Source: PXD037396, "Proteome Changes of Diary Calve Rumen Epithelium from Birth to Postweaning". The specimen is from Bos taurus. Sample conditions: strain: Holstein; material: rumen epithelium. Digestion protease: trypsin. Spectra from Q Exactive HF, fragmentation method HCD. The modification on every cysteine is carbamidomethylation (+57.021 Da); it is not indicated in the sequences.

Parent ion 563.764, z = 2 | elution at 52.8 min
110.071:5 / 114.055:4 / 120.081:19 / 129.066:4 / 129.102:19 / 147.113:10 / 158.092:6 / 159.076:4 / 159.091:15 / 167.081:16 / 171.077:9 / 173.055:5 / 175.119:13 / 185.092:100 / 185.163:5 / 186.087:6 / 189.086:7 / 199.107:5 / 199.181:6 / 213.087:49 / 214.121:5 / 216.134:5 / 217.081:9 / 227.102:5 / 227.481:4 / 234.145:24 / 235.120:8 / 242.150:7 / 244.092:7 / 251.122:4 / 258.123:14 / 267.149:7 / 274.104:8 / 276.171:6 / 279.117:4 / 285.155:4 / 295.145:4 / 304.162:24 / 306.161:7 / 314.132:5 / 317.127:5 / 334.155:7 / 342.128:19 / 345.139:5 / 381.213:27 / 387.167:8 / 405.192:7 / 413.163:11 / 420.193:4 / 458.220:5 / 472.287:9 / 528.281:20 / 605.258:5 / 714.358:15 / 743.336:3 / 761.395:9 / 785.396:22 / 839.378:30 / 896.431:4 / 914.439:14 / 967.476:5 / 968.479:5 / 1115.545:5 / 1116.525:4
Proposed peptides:
* (+26)-DAEAWFFSK (85%)
* another sequence or form (15%)
Backbone bonds with an ion: 7 of 8 | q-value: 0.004 | Stretches of unproven order: D1-A2
Peak assignments: 114.055 is a(1), 120.081 is F immonium, 129.102 is y(1)-H2O, 147.113 is y(1), 159.091 is W immonium, 185.092 is a(2), 213.087 is b(2), 216.134 is y(2)-H2O, 234.145 is y(2), 258.123 is int. AW, 267.149 is int. FF-CO, 295.145 is int. FF, 306.161 is int. WF-CO, 314.132 is a(3), 334.155 is int. WF, 342.128 is b(3), 381.213 is y(3), 387.167 is int. EAW, 405.192 is int. AWF, 413.163 is b(4), 528.281 is y(4), 714.358 is y(5), 785.396 is y(6), 896.431 is y(7)-H2O, 914.439 is y(7)